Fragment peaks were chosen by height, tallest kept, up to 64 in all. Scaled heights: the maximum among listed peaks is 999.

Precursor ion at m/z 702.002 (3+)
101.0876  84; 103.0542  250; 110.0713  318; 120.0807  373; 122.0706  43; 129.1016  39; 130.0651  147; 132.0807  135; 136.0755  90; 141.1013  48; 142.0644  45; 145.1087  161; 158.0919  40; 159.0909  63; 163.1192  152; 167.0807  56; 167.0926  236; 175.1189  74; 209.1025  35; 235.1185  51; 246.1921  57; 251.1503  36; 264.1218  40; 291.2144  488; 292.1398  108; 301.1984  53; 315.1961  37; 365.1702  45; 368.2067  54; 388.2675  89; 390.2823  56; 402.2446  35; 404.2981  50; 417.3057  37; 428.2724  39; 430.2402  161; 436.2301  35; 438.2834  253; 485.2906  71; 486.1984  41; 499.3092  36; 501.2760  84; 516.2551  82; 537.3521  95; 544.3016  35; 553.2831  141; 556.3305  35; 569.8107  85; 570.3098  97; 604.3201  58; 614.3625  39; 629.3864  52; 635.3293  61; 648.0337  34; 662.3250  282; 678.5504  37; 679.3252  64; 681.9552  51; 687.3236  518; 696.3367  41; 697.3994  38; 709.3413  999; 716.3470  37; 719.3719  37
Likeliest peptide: (itraq4)-GPSWDPFRDWYPH(cam)SR
Match probability: 0.40
Measured neutral mass: 2102.984 Da
Explained peaks: 709.3413 y10++, 687.3236 b5, 120.0807 imm. F, 110.0713 imm. H, 145.1087 tag ion, 553.2831 y4, 136.0755 imm. Y, 516.2551 int DPFR, 175.1189 y1, 159.0909 imm. W, 368.2067 b3-H2O, 486.1984 int PSWD, 158.0919 y1-NH3, 716.3470 y5

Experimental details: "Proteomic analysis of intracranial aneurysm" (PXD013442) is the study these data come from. The sample comes from Homo sapiens. Sample conditions: material: brain vessel tissue; groups in itraq mix: control and three intracranial aneurysm subgroups (pooled). Proteolysis: trypsin. Which instrument and fragmentation? LTQ Orbitrap and HCD.